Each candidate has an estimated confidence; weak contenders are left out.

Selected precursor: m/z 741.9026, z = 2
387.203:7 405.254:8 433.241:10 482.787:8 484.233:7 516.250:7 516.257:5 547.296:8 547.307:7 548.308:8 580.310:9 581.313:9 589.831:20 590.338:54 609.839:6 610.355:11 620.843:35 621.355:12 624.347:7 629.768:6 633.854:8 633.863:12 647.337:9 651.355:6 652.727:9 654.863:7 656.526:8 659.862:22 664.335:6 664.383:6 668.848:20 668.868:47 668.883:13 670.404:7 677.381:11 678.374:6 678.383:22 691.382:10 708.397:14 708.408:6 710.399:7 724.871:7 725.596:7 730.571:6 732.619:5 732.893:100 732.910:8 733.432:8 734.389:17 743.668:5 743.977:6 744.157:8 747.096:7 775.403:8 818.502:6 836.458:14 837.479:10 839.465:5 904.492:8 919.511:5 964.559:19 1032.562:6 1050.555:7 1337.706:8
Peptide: ELFEKQKFKSAQ (confidence 0.99)
Modified residues: none | Molecular formula: C68H107N17O20 | Monoisotopic mass: 1481.7878 Da | Share of listed intensity explained: 47% | Backbone bonds with an ion: 10 of 11 | Protein: Betaine--homocysteine S-methyltransferase 1 (Bhmt, O35490) | Residues: 396-407 | Species: Mus musculus | Measured neutral mass: 1481.791 Da
Ions assigned: {"433.24": "y4+", "580.31": "y5+", "708.41": "y6+", "836.46": "y7+", "964.56": "y8+", "482.79": "y8++", "547.31": "y9++", "620.84": "y10++", "677.38": "y11++", "647.34": "b5+", "775.40": "b6+", "1050.56": "b8+", "589.83": "b9++", "668.87": "b11++", "691.38": "y6-NH3+", "1032.56": "b8-H2O+", "581.31": "b9-NH3++", "624.35": "b10-H2O++", "659.86": "b11-H2O++", "732.89": "prec-H2O++"}

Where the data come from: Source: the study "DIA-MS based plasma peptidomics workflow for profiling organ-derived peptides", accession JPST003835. The specimen is from Mus musculus. Sample details: material: liver; extract: endogenous peptide extract. No digest: the peptides were measured without adding a protease. The instrument was timsTOF HT.